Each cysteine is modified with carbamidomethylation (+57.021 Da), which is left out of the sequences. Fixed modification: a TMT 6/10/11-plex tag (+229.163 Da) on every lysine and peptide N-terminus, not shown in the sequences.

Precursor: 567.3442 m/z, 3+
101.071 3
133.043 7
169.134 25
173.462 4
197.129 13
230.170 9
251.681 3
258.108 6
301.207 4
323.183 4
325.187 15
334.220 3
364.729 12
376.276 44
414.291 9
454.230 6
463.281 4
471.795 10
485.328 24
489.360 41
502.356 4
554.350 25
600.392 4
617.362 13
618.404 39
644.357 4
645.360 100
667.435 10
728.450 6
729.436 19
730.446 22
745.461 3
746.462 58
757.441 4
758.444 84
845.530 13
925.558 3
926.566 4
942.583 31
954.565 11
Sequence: ALACIPVQELK
P(correct): 99%
Also possible: none
Modifications: only the fixed ones; Molecular formula: C71[13C]8H136N16[15N]2O20S; Theoretical neutral mass: 1699.0108 Da; Precursor error: -0.0 ppm; Matched intensity: 91%; Organism: Homo sapiens; Precursor neutral mass: 1699.011 Da; Residues whose order the peaks leave open: none
Peak identities:
| m/z | ion |
|---|---|
| 101.07 | immonium Q |
| 133.04 | immonium C(cam) |
| 169.13 | int(PV-28) |
| 197.13 | int(PV) |
| 230.17 | cleaved tag |
| 258.11 | int(QE) |
| 301.21 | b1 |
| 325.19 | int(PVQ) |
| 364.73 | y4-18^2 |
| 376.28 | y1 |
| 414.29 | b2 |
| 454.23 | int(PVQE) |
| 463.28 | y6-17^2 |
| 471.80 | y6^2 |
| 485.33 | b3 |
| 489.36 | y2 |
| 600.39 | y3-18 |
| 617.36 | a4 |
| 618.40 | y3 |
| 645.36 | b4 |
| 728.45 | y4-18 |
| 729.44 | y4-17 |
| 730.45 | a5 |
| 746.46 | y4 |
| 758.44 | b5 |
| 845.53 | y5 |
| 925.56 | y6-17 |
| 926.57 | a7 |
| 942.58 | y6 |
| 954.57 | b7 |

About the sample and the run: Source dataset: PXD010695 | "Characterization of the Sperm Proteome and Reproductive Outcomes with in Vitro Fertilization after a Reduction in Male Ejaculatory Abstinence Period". Sample: Homo sapiens. Conditions of this sample: material: sperm from semen; clinical group: normal. Protease: trypsin. Recorded with HCD fragmentation (instrument: Orbitrap Fusion).